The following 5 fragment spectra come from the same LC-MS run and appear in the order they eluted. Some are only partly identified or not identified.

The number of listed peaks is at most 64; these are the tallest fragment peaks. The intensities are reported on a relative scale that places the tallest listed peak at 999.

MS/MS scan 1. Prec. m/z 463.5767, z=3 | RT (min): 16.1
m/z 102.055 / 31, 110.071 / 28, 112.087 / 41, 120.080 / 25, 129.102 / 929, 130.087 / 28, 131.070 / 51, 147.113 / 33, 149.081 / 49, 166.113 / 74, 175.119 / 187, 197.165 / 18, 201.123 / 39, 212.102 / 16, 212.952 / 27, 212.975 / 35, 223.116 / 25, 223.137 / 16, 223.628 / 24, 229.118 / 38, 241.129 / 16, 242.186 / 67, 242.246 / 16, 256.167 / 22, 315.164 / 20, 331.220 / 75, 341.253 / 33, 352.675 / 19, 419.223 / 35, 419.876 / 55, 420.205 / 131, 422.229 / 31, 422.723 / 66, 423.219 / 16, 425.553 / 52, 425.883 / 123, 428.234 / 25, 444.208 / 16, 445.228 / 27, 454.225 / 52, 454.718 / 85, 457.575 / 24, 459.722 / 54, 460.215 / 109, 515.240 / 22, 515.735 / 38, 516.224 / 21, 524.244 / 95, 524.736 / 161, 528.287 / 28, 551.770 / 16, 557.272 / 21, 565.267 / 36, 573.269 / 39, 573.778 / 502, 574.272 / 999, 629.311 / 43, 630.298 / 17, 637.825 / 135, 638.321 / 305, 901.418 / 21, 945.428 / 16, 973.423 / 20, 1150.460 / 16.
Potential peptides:
#1 IKVENTEEN[+0.9840]RR (0.80)
#2 IKVEN[+0.9840]TEENRR (0.10)
The peaks do not settle the modification site.
Peaks accounted for (first sequence):
m/z 102.055 / 31 [immonium E], 110.071 / 28 [unknown], 112.087 / 41 [immonium R-NH3], 120.080 / 25 [unknown], 129.102 / 929 [unknown], 130.087 / 28 [unknown], 131.070 / 51 [unknown], 147.113 / 33 [unknown], 149.081 / 49 [unknown], 166.113 / 74 [y2++], 175.119 / 187 [y1+], 197.165 / 18 [unknown], 201.123 / 39 [int(VE-CO)], 212.102 / 16 [unknown], 212.952 / 27 [unknown], 212.975 / 35 [unknown], 223.116 / 25 [unknown], 223.137 / 16 [unknown], 223.628 / 24 [y3++], 229.118 / 38 [int(VE)], 241.129 / 16 [unknown], 242.186 / 67 [b2+], 242.246 / 16 [unknown], 256.167 / 22 [unknown], 315.164 / 20 [unknown], 331.220 / 75 [y2+], 341.253 / 33 [b3+], 352.675 / 19 [y5++], 419.223 / 35 [unknown], 419.876 / 55 [unknown], 420.205 / 131 [unknown], 422.229 / 31 [unknown], 422.723 / 66 [unknown], 423.219 / 16 [unknown], 425.553 / 52 [unknown], 425.883 / 123 [y10+++], 428.234 / 25 [y3-H2O+], 444.208 / 16 [int(VENT)], 445.228 / 27 [unknown], 454.225 / 52 [unknown], 454.718 / 85 [unknown], 457.575 / 24 [parent-H2O+++], 459.722 / 54 [unknown], 460.215 / 109 [y7++], 515.240 / 22 [unknown], 515.735 / 38 [y8-H2O++], 516.224 / 21 [y8-NH3++], 524.244 / 95 [unknown], 524.736 / 161 [y8++], 528.287 / 28 [unknown], 551.770 / 16 [unknown], 557.272 / 21 [y4-H2O+], 565.267 / 36 [y9-H2O++], 573.269 / 39 [unknown], 573.778 / 502 [unknown], 574.272 / 999 [y9++], 629.311 / 43 [y10-H2O++], 630.298 / 17 [unknown], 637.825 / 135 [unknown], 638.321 / 305 [y10++], 901.418 / 21 [y7-H2O+], 945.428 / 16 [unknown], 973.423 / 20 [unknown], 1150.460 / 16 [unknown].

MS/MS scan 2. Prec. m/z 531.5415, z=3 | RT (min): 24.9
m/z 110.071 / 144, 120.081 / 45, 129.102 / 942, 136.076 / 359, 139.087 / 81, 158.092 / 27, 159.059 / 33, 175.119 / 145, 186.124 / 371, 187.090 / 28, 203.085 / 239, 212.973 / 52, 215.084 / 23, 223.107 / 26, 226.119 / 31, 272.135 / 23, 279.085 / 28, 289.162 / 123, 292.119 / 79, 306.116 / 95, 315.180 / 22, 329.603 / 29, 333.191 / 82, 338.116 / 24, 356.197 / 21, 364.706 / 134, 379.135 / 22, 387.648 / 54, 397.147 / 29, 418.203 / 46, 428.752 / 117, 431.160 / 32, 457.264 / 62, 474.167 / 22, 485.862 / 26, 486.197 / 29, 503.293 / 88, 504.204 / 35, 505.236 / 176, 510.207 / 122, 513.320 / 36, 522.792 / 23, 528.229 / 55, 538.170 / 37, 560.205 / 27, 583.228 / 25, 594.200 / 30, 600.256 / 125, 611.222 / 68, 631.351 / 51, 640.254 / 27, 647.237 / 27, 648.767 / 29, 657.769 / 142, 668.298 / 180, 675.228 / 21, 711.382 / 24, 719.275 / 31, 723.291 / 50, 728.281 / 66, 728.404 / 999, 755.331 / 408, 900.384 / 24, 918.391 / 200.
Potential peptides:
#1 M[+15.9949]MN[+0.9840]GSHYSYSENR (0.95)
#2 MM[+15.9949]N[+0.9840]GSHYSYSENR (0.05)
The peaks do not settle the modification site.
Modifications: oxidation on M1 and deamidation on N3
Error: -0.3 ppm
Matched intensity: 39%
Bonds covered: 11 of 12
Peaks accounted for (first sequence):
m/z 110.071 / 144 [immonium H], 120.081 / 45 [unknown], 129.102 / 942 [unknown], 136.076 / 359 [immonium Y], 139.087 / 81 [unknown], 158.092 / 27 [y1-NH3+], 159.059 / 33 [unknown], 175.119 / 145 [y1+], 186.124 / 371 [unknown], 187.090 / 28 [unknown], 203.085 / 239 [unknown], 212.973 / 52 [unknown], 215.084 / 23 [b2-CH4SO+], 223.107 / 26 [unknown], 226.119 / 31 [unknown], 272.135 / 23 [y2-NH3+], 279.085 / 28 [b2+], 289.162 / 123 [y2+], 292.119 / 79 [unknown], 306.116 / 95 [unknown], 315.180 / 22 [unknown], 329.603 / 29 [b6-NH3++], 333.191 / 82 [unknown], 338.116 / 24 [b6++], 356.197 / 21 [unknown], 364.706 / 134 [unknown], 379.135 / 22 [unknown], 387.648 / 54 [unknown], 397.147 / 29 [int(N[+0.9840]GSH)], 418.203 / 46 [y3+], 428.752 / 117 [unknown], 431.160 / 32 [unknown], 457.264 / 62 [unknown], 474.167 / 22 [b5-CH4SO+], 485.862 / 26 [unknown], 486.197 / 29 [unknown], 503.293 / 88 [unknown], 504.204 / 35 [unknown], 505.236 / 176 [y4+], 510.207 / 122 [parent-CH4SO+++], 513.320 / 36 [unknown], 522.792 / 23 [unknown], 528.229 / 55 [y8++], 538.170 / 37 [b5+], 560.205 / 27 [unknown], 583.228 / 25 [unknown], 594.200 / 30 [unknown], 600.256 / 125 [y10++], 611.222 / 68 [b6-CH4SO+], 631.351 / 51 [unknown], 640.254 / 27 [unknown], 647.237 / 27 [unknown], 648.767 / 29 [y11-H2O++], 657.769 / 142 [y11++], 668.298 / 180 [y5+], 675.228 / 21 [b6+], 711.382 / 24 [unknown], 719.275 / 31 [unknown], 723.291 / 50 [y12++], 728.281 / 66 [unknown], 728.404 / 999 [unknown], 755.331 / 408 [y6+], 900.384 / 24 [y7-H2O+], 918.391 / 200 [y7+].

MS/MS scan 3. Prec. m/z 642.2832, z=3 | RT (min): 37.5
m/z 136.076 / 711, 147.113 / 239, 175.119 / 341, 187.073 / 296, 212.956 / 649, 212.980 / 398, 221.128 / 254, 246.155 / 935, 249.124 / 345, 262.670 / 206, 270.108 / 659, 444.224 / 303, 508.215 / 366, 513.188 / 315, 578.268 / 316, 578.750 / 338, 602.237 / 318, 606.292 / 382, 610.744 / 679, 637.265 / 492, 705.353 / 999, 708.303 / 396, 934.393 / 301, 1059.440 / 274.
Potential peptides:
#1 TNKFDVPGDENAEM[+15.9949]DAR (0.90)
Modifications: oxidation on M14
Error: +0.5 ppm
Matched intensity: 59%
Bonds covered: 7 of 16
Peaks accounted for:
m/z 136.076 / 711 [unknown], 147.113 / 239 [unknown], 175.119 / 341 [y1+], 187.073 / 296 [int(DA)], 212.956 / 649 [unknown], 212.980 / 398 [unknown], 221.128 / 254 [unknown], 246.155 / 935 [y2+], 249.124 / 345 [unknown], 262.670 / 206 [unknown], 270.108 / 659 [int(PGD)], 444.224 / 303 [unknown], 508.215 / 366 [y4+], 513.188 / 315 [unknown], 578.268 / 316 [unknown], 578.750 / 338 [y11-CH4SO++], 602.237 / 318 [y11-NH3++], 606.292 / 382 [b5+], 610.744 / 679 [y11++], 637.265 / 492 [y5+], 705.353 / 999 [b6+], 708.303 / 396 [y6+], 934.393 / 301 [unknown], 1059.440 / 274 [unknown].

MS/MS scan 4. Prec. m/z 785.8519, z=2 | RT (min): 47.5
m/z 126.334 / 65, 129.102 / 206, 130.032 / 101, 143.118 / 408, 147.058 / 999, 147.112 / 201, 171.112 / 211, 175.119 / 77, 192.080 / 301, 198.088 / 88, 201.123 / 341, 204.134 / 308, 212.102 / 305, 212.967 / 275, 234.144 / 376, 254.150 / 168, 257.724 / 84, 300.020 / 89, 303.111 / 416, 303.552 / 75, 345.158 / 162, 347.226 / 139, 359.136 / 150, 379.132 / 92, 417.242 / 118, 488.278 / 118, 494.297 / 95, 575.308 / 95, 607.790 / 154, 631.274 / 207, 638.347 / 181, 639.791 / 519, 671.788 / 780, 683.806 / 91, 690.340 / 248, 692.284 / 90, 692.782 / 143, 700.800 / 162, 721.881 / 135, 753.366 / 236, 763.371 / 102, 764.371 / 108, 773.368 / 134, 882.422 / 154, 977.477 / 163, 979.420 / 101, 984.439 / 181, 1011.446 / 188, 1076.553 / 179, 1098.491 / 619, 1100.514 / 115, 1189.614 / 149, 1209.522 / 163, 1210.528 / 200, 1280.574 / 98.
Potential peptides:
#1 GIC[+71.0371]QSEEN[+0.9840]GSFLSK (0.99)
Modifications: propionamide on C3 and deamidation on N8
Error: -5.6 ppm
Matched intensity: 34%
Bonds covered: 11 of 13
Peaks accounted for:
m/z 126.334 / 65 [unknown], 129.102 / 206 [y1-H2O+], 130.032 / 101 [unknown], 143.118 / 408 [a2+], 147.058 / 999 [unknown], 147.112 / 201 [y1+], 171.112 / 211 [b2+], 175.119 / 77 [unknown], 192.080 / 301 [unknown], 198.088 / 88 [unknown], 201.123 / 341 [unknown], 204.134 / 308 [unknown], 212.102 / 305 [unknown], 212.967 / 275 [unknown], 234.144 / 376 [y2+], 254.150 / 168 [unknown], 257.724 / 84 [unknown], 300.020 / 89 [unknown], 303.111 / 416 [unknown], 303.552 / 75 [unknown], 345.158 / 162 [b3+], 347.226 / 139 [y3+], 359.136 / 150 [unknown], 379.132 / 92 [unknown], 417.242 / 118 [unknown], 488.278 / 118 [unknown], 494.297 / 95 [y4+], 575.308 / 95 [unknown], 607.790 / 154 [unknown], 631.274 / 207 [unknown], 638.347 / 181 [y6+], 639.791 / 519 [unknown], 671.788 / 780 [unknown], 683.806 / 91 [unknown], 690.340 / 248 [unknown], 692.284 / 90 [y12-NH3++], 692.782 / 143 [y12-NH3++ isotope], 700.800 / 162 [y12++], 721.881 / 135 [unknown], 753.366 / 236 [y7+], 763.371 / 102 [unknown], 764.371 / 108 [unknown], 773.368 / 134 [unknown], 882.422 / 154 [y8+], 977.477 / 163 [unknown], 979.420 / 101 [unknown], 984.439 / 181 [unknown], 1011.446 / 188 [y9+], 1076.553 / 179 [unknown], 1098.491 / 619 [y10+], 1100.514 / 115 [unknown], 1189.614 / 149 [unknown], 1209.522 / 163 [y11-NH3+], 1210.528 / 200 [y11-NH3+ isotope], 1280.574 / 98 [unknown].

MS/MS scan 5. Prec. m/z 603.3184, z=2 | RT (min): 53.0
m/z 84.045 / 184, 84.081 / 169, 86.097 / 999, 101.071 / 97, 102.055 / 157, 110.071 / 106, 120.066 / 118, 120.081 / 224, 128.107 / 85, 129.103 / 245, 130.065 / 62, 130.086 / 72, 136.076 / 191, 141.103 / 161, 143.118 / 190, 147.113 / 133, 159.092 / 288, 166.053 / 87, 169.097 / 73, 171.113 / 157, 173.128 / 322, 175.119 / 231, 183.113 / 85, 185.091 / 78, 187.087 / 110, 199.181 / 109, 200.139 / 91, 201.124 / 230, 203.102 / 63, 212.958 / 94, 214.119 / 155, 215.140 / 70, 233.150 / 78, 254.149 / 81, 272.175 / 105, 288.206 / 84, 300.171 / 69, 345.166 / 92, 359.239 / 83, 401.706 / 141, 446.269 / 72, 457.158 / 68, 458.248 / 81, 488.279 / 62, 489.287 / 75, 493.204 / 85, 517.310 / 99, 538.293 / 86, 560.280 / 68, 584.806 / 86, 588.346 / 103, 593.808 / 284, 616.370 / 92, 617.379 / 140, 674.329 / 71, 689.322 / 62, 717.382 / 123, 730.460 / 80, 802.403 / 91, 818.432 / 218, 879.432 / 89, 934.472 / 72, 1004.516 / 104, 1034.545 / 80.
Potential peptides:
#1 VTWTEAAGTIR with an M+1 precursor (0.99)
Modifications: none
Matched intensity: 42%
Bonds covered: 8 of 10
Peaks accounted for:
m/z 84.045 / 184 [immonium E-H2O], 84.081 / 169 [unknown], 86.097 / 999 [immonium L/I], 101.071 / 97 [unknown], 102.055 / 157 [immonium E], 110.071 / 106 [unknown], 120.066 / 118 [unknown], 120.081 / 224 [unknown], 128.107 / 85 [unknown], 129.103 / 245 [unknown], 130.065 / 62 [unknown], 130.086 / 72 [unknown], 136.076 / 191 [unknown], 141.103 / 161 [unknown], 143.118 / 190 [unknown], 147.113 / 133 [unknown], 159.092 / 288 [immonium W], 166.053 / 87 [unknown], 169.097 / 73 [unknown], 171.113 / 157 [unknown], 173.128 / 322 [a2+], 175.119 / 231 [y1+], 183.113 / 85 [b2-H2O+], 185.091 / 78 [unknown], 187.087 / 110 [unknown], 199.181 / 109 [unknown], 200.139 / 91 [unknown], 201.124 / 230 [b2+], 203.102 / 63 [unknown], 212.958 / 94 [unknown], 214.119 / 155 [unknown], 215.140 / 70 [unknown], 233.150 / 78 [unknown], 254.149 / 81 [unknown], 272.175 / 105 [unknown], 288.206 / 84 [y2+], 300.171 / 69 [unknown], 345.166 / 92 [unknown], 359.239 / 83 [unknown], 401.706 / 141 [unknown], 446.269 / 72 [y4+], 457.158 / 68 [unknown], 458.248 / 81 [unknown], 488.279 / 62 [unknown], 489.287 / 75 [unknown], 493.204 / 85 [unknown], 517.310 / 99 [y5+], 538.293 / 86 [unknown], 560.280 / 68 [unknown], 584.806 / 86 [unknown], 588.346 / 103 [y6+], 593.808 / 284 [parent-H2O++], 616.370 / 92 [unknown], 617.379 / 140 [unknown], 674.329 / 71 [unknown], 689.322 / 62 [unknown], 717.382 / 123 [y7+], 730.460 / 80 [unknown], 802.403 / 91 [unknown], 818.432 / 218 [y8+], 879.432 / 89 [unknown], 934.472 / 72 [unknown], 1004.516 / 104 [y9+], 1034.545 / 80 [unknown].

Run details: Sample species: Bos taurus. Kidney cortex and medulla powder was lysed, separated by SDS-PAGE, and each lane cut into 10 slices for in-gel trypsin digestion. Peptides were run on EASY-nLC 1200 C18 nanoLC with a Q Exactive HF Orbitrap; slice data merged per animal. Conditions of this sample: strain: German Holstein; material: kidney cortex and medulla; medium: total mixed ration, 15% crude protein. Proteins were cut into peptides with trypsin. MS/MS acquired on Q Exactive HF.